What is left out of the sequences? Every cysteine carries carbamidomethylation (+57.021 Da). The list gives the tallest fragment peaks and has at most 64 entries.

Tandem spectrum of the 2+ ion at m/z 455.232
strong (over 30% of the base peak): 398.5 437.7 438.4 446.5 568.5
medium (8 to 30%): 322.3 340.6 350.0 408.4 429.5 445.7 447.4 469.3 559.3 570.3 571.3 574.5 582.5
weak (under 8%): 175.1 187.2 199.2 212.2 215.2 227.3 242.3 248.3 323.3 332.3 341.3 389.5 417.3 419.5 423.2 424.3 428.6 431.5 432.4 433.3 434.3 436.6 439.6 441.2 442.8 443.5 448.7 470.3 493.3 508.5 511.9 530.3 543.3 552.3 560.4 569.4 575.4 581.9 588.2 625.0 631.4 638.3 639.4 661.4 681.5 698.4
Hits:
  NPQTFFR | 99%
Bond coverage: 6 of 6
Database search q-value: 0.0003
Ions assigned: 175.1 y1 | 322.3 y2 | 469.3 y3 | 570.3 y4 | 698.4 y5 | 350.0 y5^2 | 398.5 y6^2 | 212.2 b2 | 552.3 y4-H2O | 681.5 y5-NH3 | 424.3 b4-NH3 | 446.5 p-H2O^2 | 470.3 y3+i

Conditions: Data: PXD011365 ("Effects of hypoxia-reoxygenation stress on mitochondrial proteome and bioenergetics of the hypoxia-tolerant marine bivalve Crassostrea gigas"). The biological material was derived from Magallana gigas. The study asks how hypoxia-reoxygenation stress changes mitochondrial function and the mitochondrial proteome and phosphoproteome of the hypoxia-tolerant Pacific oyster. Gill mitochondria from oysters exposed to normoxia (control), 24 h hypoxia, or hypoxia followed by 1 h reoxygenation were analysed. Total mitochondrial proteome (n=3 per condition) and phosphoprotein-enriched fractions (n=5 per condition) were measured. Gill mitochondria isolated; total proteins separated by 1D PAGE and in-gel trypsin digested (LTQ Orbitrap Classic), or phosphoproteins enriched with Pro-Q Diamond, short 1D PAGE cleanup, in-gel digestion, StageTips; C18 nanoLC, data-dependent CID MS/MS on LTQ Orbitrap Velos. Conditions of this sample: material: gill mitochondria; extract: phosphoprotein-enriched mitochondrial proteins. The sample was digested using trypsin. Fragment masses are of low resolution, good to about 0.5 m/z.